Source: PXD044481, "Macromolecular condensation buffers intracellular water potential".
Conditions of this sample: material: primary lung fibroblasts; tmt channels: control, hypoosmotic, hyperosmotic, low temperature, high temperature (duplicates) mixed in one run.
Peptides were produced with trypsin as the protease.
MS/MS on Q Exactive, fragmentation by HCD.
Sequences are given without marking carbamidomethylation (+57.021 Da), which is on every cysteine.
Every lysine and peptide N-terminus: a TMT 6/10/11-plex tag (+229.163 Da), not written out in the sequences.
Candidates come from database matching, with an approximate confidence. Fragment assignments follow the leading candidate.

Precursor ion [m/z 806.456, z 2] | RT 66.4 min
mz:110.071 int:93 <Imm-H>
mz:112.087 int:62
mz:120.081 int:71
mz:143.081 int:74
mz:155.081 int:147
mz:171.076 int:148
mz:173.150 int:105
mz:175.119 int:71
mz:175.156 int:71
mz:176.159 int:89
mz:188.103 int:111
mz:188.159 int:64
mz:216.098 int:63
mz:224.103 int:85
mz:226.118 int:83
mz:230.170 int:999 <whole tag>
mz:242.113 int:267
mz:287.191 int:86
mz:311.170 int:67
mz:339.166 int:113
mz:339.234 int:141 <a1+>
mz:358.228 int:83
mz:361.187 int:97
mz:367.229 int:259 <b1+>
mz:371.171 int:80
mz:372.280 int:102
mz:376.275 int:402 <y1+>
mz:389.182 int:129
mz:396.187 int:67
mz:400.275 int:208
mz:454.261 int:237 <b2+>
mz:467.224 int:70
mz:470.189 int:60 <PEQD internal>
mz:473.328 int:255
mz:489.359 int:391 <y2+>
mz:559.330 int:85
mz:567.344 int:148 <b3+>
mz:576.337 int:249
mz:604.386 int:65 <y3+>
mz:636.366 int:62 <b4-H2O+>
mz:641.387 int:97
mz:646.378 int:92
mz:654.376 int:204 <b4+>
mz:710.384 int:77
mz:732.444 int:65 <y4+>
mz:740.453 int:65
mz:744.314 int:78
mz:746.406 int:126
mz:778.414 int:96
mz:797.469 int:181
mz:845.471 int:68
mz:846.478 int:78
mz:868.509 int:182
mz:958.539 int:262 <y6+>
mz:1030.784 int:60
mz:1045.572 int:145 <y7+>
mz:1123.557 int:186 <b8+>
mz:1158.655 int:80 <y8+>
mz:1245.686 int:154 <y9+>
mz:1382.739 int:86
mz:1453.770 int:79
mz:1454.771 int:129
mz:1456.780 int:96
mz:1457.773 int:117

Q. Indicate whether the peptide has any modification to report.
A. No modifications to list.

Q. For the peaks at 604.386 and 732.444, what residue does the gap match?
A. Taking the difference yields 128.058, in agreement with glutamine (Q), residue mass 128.059.

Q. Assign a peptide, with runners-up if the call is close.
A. HSLSPEQDIK (99%)

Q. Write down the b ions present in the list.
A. b1, b2, b3, b4 and b8.

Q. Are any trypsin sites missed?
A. None present.

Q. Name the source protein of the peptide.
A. Acyl-coenzyme A thioesterase 9, mitochondrial (Acot9, Q9R0X4), residues 156 to 165 (other genes whose proteins hold it: 1).